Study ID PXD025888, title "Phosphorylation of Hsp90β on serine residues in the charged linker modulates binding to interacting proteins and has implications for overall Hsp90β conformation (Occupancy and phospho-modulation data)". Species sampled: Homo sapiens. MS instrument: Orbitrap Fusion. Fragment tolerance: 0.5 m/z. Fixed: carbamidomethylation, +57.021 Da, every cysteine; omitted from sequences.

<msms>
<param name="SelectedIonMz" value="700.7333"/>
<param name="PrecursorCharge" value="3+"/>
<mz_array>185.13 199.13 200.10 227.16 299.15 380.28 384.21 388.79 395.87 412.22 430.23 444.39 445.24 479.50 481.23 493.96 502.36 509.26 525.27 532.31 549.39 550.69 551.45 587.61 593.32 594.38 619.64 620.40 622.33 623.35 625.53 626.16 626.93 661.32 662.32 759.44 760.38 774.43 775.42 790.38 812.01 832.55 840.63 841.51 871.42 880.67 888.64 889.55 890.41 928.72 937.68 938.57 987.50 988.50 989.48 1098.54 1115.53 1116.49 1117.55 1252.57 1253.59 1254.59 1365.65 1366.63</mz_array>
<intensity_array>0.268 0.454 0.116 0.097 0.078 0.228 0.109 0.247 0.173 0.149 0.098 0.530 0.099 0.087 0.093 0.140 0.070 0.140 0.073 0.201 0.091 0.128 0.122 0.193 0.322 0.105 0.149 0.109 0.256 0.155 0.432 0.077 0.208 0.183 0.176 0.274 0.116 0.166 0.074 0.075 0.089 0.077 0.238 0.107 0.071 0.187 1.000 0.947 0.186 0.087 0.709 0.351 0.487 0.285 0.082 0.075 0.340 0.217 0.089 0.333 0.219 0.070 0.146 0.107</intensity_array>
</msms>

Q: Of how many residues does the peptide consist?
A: Its length is 19 residues.

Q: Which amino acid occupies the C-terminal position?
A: Arginine, written R.

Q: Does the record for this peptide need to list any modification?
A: Yes. Modification entry: a heavy SILAC label on R19.

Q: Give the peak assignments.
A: y1 at 185.13; y4 at 532.31; y5 at 661.32; y6 at 774.43; y8 at 987.50; y9 at 1115.53; y10 at 1252.57; y10^2+ at 626.93; y11 at 1365.65; y14^2+ at 812.01; y15^2+ at 840.63; y16^3+ at 593.32; y17^2+ at 937.68; y17^3+ at 625.53; b2 at 227.16; b7 at 622.33; y7-NH3 at 871.42; y9-NH3 at 1098.54; y13-H2O^2+ at 759.44; y17-H2O^2+ at 928.72; a2 at 199.13; y7 or y16^2+ at 888.64; y6 13C at 775.42; y8 13C at 988.50; y9 13C at 1116.49; y10 13C at 1253.59; y11 13C at 1366.63

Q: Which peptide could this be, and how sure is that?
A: IIPPGSGIIHQVNLEYLAR[Label:13C(6)15N(4)]
How sure: near certain, 99%

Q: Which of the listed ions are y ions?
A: y1, y4, y5, y6, y8, y9, y10, y11, y14, y15, y16 and y17.

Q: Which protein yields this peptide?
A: Cytoplasmic aconitate hydratase (ACO1, P21399), residues 169 to 187.